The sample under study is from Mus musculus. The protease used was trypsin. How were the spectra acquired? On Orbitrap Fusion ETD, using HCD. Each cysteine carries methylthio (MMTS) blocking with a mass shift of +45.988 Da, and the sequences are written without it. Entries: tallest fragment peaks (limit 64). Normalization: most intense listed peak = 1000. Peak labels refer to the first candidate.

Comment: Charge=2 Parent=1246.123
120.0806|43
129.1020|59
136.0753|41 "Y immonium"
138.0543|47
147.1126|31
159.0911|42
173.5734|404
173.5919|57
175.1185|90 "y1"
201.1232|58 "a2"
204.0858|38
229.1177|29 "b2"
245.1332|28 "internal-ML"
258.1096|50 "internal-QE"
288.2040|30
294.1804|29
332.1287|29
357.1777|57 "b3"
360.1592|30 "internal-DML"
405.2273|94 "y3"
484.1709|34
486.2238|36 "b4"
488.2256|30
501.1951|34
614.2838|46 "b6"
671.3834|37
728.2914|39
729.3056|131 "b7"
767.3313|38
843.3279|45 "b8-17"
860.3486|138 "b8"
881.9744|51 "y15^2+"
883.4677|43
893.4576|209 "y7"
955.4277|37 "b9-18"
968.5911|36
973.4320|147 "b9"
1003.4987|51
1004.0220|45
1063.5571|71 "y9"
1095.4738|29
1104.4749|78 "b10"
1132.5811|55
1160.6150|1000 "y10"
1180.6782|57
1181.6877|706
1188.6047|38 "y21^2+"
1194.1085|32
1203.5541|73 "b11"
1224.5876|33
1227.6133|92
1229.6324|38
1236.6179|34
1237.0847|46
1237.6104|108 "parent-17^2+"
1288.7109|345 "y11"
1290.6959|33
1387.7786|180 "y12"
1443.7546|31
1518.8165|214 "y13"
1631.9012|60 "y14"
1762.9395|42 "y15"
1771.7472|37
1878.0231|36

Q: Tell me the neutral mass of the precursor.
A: Evaluating 2 × (m/z − 1.00728) gives 2490.231 Da.

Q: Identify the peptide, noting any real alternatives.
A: DIQEGADMLMVKPGLPYLDMVR (99%)

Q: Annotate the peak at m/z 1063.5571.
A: The ion y9 gives the peak at m/z 1063.5571; it corresponds to the last 9 residues (GLPYLDMVR), charge 1+.

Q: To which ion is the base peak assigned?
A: That's y10 at m/z 1160.6150, in other words the last 10 residues (PGLPYLDMVR), charge 1+.